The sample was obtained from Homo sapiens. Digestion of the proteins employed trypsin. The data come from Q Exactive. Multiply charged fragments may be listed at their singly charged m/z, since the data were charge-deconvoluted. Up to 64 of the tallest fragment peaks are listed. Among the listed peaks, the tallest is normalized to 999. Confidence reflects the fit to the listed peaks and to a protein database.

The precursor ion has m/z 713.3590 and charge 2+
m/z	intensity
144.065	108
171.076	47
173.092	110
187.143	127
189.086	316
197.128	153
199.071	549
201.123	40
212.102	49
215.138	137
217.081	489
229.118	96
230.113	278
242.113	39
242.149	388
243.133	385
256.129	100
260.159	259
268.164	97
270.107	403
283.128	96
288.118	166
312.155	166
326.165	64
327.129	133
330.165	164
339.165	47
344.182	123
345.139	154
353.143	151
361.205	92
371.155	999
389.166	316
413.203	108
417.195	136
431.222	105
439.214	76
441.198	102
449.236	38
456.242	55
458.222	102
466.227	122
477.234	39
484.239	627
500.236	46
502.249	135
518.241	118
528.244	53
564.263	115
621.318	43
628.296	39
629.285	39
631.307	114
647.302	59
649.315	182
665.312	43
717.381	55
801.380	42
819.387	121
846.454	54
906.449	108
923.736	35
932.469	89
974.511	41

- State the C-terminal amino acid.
  Residue: leucine or isoleucine (L/I).

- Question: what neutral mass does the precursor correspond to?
  That works out to 1424.703 Da: (m/z − 1.00728) × 2.

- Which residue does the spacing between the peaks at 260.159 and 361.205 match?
  A gap of 101.046 fits threonine (T), residue mass 101.048.

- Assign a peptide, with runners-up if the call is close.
  DTATLFSTLDTQL 99%

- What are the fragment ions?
  260.159 -> y2; 361.205 -> y3; 217.081 -> b2; 288.118 -> b3; 389.166 -> b4; 502.249 -> b5; 649.315 -> b6; 242.149 -> y2-H2O; 243.133 -> y2-NH3; 344.182 -> y3-NH3; 458.222 -> y4-H2O; 906.449 -> y8-H2O; 199.071 -> b2-H2O; 270.107 -> b3-H2O; 371.155 -> b4-H2O; 484.239 -> b5-H2O; 631.307 -> b6-H2O; 819.387 -> b8-H2O; 932.469 -> b9-H2O; 189.086 -> a2; 621.318 -> a6; 173.092 -> int. TA; 187.143 -> int. TL-CO; 197.128 -> int. TL-H2O; 201.123 -> int. LD-CO; 212.102 -> int. TQ-H2O; 215.138 -> int. TL; 229.118 -> int. LD; 230.113 -> int. TQ; 312.155 -> int. TLD-H2O; 327.129 -> int. DTQ-H2O; 330.165 -> int. TLD; 345.139 -> int. DTQ; 417.195 -> int. STLD; 449.236 -> int. TLFS

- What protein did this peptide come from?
  Serine/threonine-protein kinase/endoribonuclease IRE2 (ERN2, Q76MJ5), residues 272 to 284.

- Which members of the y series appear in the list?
  y2 and y3.

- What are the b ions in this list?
  b2, b3, b4, b5 and b6.

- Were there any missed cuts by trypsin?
  None.